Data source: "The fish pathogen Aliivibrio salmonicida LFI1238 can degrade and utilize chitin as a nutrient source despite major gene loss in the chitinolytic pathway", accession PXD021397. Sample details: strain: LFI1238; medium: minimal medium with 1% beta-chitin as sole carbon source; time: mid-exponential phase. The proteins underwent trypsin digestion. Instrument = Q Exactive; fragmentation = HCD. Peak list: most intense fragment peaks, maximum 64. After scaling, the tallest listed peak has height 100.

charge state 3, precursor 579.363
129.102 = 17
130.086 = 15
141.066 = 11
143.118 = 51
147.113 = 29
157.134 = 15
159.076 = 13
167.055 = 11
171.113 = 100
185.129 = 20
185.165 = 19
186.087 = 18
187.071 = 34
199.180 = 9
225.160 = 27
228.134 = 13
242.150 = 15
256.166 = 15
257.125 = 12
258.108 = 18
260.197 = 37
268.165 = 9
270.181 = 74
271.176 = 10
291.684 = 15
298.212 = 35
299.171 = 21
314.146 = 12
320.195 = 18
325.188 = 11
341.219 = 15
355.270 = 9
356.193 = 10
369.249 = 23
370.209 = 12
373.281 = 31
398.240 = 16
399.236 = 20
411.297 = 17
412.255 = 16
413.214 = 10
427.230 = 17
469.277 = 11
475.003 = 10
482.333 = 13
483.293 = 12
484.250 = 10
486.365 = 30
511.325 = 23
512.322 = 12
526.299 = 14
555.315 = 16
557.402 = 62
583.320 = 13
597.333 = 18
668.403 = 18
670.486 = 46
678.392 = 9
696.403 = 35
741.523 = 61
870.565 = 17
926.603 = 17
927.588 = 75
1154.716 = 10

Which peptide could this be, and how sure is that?
1. VAVIGAAGGIGQ[Deamidated]ALALLLK (near certain, 99%)

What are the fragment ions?
129.10 is y_1-18 | 130.09 is y_1-17 | 143.12 is a_2 | 147.11 is y_1 | 157.13 is internal AL-28 | 159.08 is internal GQ[Deamidated]-28 | 171.11 is b_2 | 185.13 is internal AL | 186.09 is internal AGG | 187.07 is internal GQ[Deamidated] | 228.13 is internal GGI | 242.15 is internal IGA | 256.17 is internal ALA | 257.13 is internal GAAG | 258.11 is internal GQ[Deamidated]A | 260.20 is y_2 | 270.18 is b_3 | 298.21 is internal LAL | 299.17 is internal AGGI | 341.22 is internal AVIG | 355.27 is y_3-18 | 369.25 is internal ALAL | 373.28 is y_3 | 411.30 is internal LALL | 486.37 is y_4 | 511.33 is b_6 | 512.32 is y_10-17^2 | 557.40 is y_5 | 670.49 is y_6 | 678.39 is b_9-18 | 696.40 is b_9 | 741.52 is y_7 | 870.57 is y_8 | 927.59 is y_9 | 1154.72 is y_12